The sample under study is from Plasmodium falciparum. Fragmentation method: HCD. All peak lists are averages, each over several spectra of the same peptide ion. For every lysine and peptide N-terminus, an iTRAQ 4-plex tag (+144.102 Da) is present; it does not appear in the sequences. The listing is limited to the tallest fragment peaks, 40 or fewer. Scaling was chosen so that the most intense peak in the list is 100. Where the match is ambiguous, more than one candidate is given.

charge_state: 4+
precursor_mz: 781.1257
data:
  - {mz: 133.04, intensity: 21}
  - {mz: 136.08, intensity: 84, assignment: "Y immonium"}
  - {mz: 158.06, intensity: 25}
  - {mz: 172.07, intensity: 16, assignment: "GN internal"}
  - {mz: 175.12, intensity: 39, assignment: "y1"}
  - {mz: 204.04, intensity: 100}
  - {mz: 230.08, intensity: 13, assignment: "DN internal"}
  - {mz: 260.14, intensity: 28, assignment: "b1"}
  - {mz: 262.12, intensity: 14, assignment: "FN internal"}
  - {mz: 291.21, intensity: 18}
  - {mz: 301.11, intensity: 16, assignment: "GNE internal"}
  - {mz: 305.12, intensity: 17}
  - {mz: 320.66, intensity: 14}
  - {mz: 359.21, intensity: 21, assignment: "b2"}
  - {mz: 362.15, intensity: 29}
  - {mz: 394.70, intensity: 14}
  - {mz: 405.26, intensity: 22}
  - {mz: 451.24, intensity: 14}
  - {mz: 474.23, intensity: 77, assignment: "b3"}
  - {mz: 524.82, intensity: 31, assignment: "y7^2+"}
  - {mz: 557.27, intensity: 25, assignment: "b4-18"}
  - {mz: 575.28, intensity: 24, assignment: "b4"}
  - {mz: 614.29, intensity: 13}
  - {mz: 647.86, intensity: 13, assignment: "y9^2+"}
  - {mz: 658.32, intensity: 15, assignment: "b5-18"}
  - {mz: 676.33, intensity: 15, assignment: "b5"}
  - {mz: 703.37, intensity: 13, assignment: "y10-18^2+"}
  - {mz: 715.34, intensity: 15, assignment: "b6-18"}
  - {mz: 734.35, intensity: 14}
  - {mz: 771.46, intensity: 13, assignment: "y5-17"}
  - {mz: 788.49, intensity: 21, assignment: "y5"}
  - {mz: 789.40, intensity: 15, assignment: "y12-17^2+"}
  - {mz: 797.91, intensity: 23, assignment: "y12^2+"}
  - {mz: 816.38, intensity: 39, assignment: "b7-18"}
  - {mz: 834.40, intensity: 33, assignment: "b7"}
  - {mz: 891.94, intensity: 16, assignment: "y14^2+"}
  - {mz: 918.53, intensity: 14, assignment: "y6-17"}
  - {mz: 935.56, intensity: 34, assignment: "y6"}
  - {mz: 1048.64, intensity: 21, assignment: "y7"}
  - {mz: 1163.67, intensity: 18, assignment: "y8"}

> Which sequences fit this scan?
DVDTTGTLDNYGMGNEMDIFNNLKR, 0.99

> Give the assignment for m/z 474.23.
The ion observed at m/z 474.23 is b3. It represents the first 3 residues (DVD), charge 1+.

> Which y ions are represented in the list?
y1, y5, y6, y7, y8, y9, y12 and y14.